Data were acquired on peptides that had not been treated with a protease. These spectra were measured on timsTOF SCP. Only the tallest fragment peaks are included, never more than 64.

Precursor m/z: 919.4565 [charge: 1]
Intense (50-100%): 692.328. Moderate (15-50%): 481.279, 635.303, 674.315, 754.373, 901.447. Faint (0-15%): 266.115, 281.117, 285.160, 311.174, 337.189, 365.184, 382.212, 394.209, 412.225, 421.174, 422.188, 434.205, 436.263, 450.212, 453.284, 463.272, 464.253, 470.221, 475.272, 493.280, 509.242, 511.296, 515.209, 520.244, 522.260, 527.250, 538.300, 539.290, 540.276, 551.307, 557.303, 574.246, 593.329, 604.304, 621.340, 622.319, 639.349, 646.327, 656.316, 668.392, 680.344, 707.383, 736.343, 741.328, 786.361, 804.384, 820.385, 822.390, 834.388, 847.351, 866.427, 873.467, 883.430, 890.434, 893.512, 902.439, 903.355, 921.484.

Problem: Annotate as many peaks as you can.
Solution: 281.117 y2; 635.303 y6; 692.328 y7; 820.385 y8; 285.160 b3; 382.212 b4; 481.279 b5; 538.300 b6; 639.349 b7; 754.373 b8; 421.174 y4-18; 520.244 y5-18; 674.315 y7-18; 365.184 b4-17; 463.272 b5-18; 464.253 b5-17; 621.340 b7-18; 622.319 b7-17; 453.284 a5; 901.447 parent-18; 902.439 parent-17; 311.174 internal GPVG; 470.221 internal PVGTD

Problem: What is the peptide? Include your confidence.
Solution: VQGPVGTDF, 99%

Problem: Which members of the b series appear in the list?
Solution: b3, b4, b5, b6, b7 and b8.

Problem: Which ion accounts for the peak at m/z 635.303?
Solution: The m/z 635.303 peak is y6, meaning the last 6 residues (PVGTDF), charge 1+.